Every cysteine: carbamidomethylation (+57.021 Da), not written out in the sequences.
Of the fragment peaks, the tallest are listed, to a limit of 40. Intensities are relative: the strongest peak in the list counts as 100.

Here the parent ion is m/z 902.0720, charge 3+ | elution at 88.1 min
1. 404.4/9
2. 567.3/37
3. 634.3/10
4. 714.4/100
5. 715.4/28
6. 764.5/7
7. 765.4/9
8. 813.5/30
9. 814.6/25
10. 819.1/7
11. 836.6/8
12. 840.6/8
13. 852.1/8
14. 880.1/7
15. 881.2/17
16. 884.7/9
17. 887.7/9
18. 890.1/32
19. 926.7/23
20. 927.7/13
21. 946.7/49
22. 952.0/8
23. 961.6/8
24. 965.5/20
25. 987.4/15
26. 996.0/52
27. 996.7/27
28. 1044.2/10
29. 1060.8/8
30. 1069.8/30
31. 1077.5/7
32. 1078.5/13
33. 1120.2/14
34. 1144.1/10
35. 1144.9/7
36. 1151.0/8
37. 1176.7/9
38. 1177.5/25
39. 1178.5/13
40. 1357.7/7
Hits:
- CQDMVMAELVNSGEDVLVFYNDR - confident, 99%
Elemental formula: C114H178N30O40S3; Matched intensity: 73%; Bond coverage: 11 of 22; Protein match: Inositol 1,4,5-trisphosphate-gated calcium channel ITPR1 (Itpr1, P11881); Protein positions: 1326-1348; Protein's organism: Mus musculus; Measured neutral mass: 2703.194 Da; Order not fixed by the main ion series: C1-V5, A7-E8, N11-D15, N21-R23
Fragment assignments:
714.4  y5
996.0  b18^2
946.7  b17^2
567.3  y4
890.1  b16^2
1069.8  b19^2
813.5  y6
715.4  y5 13C
1177.5  b10
926.7  y7 or y16-NH3^2
965.5  b8
881.2  b16-H2O^2
1178.5  b10 13C
1078.5  b9
634.3  b5
404.4  y3
765.4  b6
840.6  b15^2
1151.0  b20^2 or y20^2
1060.8  b19-H2O^2
961.6  y17-H2O^2
764.5  y13^2

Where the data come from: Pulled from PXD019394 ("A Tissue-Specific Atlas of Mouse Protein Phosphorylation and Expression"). Taxon: Mus musculus. Sample conditions: run type: fraction series; material: brain; extract: whole proteome, in-gel tryptic digest; fraction: 2. Proteins were proteolysed with trypsin. Acquired on LTQ Orbitrap with CID. Expect fragment mass errors of up to 0.5 m/z.